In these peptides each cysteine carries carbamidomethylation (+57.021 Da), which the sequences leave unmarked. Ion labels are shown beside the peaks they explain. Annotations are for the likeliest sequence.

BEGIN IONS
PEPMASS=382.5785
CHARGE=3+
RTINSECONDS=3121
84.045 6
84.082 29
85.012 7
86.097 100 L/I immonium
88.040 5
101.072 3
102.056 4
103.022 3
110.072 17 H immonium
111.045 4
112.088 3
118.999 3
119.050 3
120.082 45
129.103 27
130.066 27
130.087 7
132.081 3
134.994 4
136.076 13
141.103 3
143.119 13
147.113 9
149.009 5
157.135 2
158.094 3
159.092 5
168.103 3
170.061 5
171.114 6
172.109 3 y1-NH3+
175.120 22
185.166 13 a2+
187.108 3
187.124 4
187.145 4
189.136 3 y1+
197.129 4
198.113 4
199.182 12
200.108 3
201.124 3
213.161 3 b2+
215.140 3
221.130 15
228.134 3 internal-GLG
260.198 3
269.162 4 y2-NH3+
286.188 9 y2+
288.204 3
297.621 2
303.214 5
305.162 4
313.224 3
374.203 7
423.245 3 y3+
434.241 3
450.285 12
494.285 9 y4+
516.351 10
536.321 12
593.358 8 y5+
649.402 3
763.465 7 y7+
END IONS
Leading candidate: VLGLGLVAHPR[Methyl]
Reliability: likely
Also possible: -

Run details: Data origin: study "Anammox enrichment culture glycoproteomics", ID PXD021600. Organisms in this study: Candidatus Kuenenia stuttgartensis and Candidatus Brocadia sapporoensis. Experimental condition: material: enrichment culture biomass. Proteins were subjected to digestion with trypsin. Spectra were recorded on Q Exactive using HCD fragmentation.